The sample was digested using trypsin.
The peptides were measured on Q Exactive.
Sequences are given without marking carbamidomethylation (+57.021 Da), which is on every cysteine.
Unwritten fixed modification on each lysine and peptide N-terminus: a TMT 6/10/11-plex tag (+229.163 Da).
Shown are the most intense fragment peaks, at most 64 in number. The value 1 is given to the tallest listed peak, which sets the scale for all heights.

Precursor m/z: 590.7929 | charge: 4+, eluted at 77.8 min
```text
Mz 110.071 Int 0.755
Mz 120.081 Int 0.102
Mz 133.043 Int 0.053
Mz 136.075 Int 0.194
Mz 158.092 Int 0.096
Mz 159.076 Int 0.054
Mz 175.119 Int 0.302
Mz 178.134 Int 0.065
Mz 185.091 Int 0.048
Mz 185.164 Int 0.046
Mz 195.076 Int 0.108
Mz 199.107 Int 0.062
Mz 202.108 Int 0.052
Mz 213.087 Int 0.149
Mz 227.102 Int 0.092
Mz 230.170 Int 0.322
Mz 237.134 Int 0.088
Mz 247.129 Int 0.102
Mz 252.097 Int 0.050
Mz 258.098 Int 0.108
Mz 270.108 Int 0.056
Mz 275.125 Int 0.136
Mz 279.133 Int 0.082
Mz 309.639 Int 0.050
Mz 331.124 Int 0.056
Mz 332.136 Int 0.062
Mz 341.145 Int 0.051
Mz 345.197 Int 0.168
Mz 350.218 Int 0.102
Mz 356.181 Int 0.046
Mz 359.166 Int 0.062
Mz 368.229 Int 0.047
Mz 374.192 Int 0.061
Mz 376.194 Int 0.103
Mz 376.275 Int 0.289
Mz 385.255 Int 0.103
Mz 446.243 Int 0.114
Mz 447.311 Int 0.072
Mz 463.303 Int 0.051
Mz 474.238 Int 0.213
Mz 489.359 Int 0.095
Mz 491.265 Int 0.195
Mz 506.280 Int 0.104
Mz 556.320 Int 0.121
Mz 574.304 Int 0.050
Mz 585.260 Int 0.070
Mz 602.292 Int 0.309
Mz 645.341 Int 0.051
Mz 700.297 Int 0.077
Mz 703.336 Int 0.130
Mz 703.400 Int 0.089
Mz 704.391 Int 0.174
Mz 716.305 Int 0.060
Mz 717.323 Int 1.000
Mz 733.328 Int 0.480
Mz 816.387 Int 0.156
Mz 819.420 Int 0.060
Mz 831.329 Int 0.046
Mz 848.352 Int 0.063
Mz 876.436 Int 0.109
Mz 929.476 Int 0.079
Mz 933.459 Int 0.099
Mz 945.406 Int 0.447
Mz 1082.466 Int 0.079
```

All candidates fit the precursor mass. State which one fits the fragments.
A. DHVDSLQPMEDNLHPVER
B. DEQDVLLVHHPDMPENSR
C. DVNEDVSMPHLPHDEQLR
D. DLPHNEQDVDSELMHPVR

Option B. b and y ion matches: 2 for A, 12 for B, 2 for C and 2 for D.

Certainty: very strong, 99%
Fragment ions:
b4: 717.323
Imm-H: 110.071
y6: 733.328
y8: 945.406
tag ion: 230.170
b3: 602.292
y1: 175.119
b2: 474.238
b1: 345.197
b5: 816.387
int PD: 213.087
int HH: 275.125
a2: 446.243
y3: 376.194
int LVH: 350.218
int HH-CO: 247.129
y1-NH3: 158.092
int PE: 227.102
int VH: 237.134
y9: 1082.466
b6: 929.476
b4-NH3: 700.297
y7: 848.352
int PE-CO: 199.107
y3-NH3: 359.166
int VHH: 374.192
y6-NH3: 716.305
int ENS: 331.124
int LLVH: 463.303
int PEN: 341.145
a3: 574.304
int PD-CO: 185.091
y7-NH3: 831.329